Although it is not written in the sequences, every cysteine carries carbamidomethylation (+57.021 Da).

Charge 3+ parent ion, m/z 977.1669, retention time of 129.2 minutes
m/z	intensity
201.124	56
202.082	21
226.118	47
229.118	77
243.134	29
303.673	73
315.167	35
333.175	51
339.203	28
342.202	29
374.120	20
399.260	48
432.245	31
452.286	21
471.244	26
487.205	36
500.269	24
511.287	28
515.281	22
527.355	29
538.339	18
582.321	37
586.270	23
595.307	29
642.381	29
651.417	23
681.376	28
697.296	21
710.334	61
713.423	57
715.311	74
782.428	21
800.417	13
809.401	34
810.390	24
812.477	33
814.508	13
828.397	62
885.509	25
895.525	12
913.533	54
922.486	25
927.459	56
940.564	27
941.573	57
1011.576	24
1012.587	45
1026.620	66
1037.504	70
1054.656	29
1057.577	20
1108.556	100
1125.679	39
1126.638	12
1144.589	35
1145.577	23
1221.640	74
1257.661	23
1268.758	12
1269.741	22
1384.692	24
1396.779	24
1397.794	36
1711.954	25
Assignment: KAPQILYAGN(deam)SISSNYLADLVDYVADK
Conf.: good, 95%
Lower-ranked matches: nothing close
Calculated mass: 2928.4757 Da
Precursor error: +1.1 ppm
Matched intensity: 34%
Bonds covered: 16 of 26
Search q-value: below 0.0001
Protein: Glucose-6-phosphate isomerase (pgi, Q9X670)
Protein positions: 110-136
Observed mass: 2928.479 Da
Order not shown by the fragments: K1-I5, Y7-A8, G9-N10, S13-N15, A25-K27
Labelled peaks: 1108.556 = y10; 1221.640 = y11; 1037.504 = y9; 828.397 = y15-NH3^2+; 710.334 = y6; 333.175 = y3; 315.167 = y3-H2O; 1144.589 = b11; 809.401 = y7; 432.245 = y4; 595.307 = y5; 339.203 = internal PQI; 885.509 = b8; 922.486 = y8; 1384.692 = y12; 1257.661 = b12; 651.417 = b6; 452.286 = internal PQIL; 1057.577 = b10; 538.339 = b5

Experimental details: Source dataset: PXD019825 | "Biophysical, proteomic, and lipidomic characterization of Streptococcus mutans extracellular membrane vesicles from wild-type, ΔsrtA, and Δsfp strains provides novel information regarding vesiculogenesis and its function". Material from Streptococcus mutans serotype C was analysed. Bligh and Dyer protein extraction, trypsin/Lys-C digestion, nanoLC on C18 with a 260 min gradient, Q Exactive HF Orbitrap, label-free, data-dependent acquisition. The proteins underwent trypsin digestion. Instrument of acquisition: Q Exactive HF.